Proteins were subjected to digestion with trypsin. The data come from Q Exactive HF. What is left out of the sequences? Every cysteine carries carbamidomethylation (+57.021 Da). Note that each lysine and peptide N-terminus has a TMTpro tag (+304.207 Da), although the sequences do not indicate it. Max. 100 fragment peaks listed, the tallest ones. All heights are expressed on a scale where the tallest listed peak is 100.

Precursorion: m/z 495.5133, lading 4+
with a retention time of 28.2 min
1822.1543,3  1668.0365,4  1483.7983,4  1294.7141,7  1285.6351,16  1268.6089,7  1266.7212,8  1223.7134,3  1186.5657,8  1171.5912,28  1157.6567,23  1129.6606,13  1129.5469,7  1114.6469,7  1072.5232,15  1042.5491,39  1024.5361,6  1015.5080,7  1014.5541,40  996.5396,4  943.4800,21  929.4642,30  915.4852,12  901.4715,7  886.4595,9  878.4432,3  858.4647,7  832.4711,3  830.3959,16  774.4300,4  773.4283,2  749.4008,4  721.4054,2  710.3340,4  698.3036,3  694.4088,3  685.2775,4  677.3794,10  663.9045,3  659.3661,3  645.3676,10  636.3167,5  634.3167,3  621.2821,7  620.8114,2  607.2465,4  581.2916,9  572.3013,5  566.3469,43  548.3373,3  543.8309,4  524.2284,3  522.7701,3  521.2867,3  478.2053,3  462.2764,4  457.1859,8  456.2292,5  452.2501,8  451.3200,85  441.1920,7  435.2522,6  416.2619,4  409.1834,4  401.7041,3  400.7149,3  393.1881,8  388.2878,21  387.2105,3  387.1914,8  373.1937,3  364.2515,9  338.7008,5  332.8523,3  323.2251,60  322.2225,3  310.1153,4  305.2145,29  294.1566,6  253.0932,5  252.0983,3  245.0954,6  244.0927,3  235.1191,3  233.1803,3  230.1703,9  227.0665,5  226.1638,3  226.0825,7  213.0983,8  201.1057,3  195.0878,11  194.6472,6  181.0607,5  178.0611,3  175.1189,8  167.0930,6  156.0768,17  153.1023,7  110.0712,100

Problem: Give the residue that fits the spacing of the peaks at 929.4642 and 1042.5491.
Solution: They sit 113.0849 apart, and that matches leucine or isoleucine (L/I) (residue mass 113.0841).

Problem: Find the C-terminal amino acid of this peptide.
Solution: Lysine, written K.

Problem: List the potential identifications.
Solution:
  VGHDSELENQDK [near certain]

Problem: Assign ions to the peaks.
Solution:
110.07 → H immonium
451.32 → y1
566.35 → y2
1014.55 → a7
1042.55 → b7
929.46 → b6
305.21 → cleaved tag
1171.59 → b8
1285.64 → b9
677.38 → y3-NH3
901.47 → a6
1268.61 → b9-NH3
1024.54 → b7-H2O
338.70 → y3-H2O++
456.23 → b6-H2O++
310.12 → internal GHD
400.71 → b5++
634.32 → b9-H2O++
694.41 → y3
226.16 → y1++
548.34 → y2-H2O

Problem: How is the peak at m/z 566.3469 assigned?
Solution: Ion y2 is the peak at m/z 566.3469: the last 2 residues (DK), charge 1+.

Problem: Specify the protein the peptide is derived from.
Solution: Cytoplasmic dynein 1 intermediate chain 1 (Dync1i1, Q63100), residues 191 to 202 (shared; other genes: 1).

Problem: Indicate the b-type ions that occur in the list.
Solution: b5, b6, b7, b8 and b9.